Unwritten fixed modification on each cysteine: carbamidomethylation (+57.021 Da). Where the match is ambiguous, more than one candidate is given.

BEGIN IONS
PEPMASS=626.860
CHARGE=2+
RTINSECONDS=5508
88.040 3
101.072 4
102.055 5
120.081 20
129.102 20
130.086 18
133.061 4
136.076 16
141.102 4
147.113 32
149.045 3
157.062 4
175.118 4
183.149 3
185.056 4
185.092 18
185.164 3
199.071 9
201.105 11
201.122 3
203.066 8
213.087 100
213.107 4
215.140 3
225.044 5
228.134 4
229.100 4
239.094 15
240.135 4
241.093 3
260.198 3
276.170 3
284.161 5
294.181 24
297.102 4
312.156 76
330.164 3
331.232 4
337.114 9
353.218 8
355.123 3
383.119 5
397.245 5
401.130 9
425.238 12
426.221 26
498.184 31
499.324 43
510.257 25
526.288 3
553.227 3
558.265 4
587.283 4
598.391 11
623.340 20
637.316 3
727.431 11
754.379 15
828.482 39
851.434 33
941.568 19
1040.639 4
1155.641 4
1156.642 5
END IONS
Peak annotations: immonium D = 88.040; immonium E = 102.055; y1-H2O = 129.102; y1-NH3 = 130.086; y1 = 147.113; a2 = 185.092; b2 = 213.087; int(LT) = 215.140; int(PAA) = 240.135; y2 = 260.198; a3 = 284.161; b3 = 312.156; int(TEV) = 330.164; y3 = 331.232; int(PAAL) = 353.218; a4 = 397.245; b4 = 425.238; y5 = 499.324; b5 = 526.288; y6 = 598.391; b6-H2O = 637.316; y7 = 727.431; y8 = 828.482; y9 = 941.568; y10 = 1040.639
Peptide call: PDVLTEVPAALK
Confidence: firm
Calculated mass: 1251.7075 Da
Share of listed intensity explained: 56%
Protein match: General transcription factor IIE subunit 1 (GTF2E1, P29083)
Protein positions: 4-15
Residues the ladder does not order: P1-D2, P8-A9

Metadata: The sample derives from Homo sapiens. Fragmentation: HCD.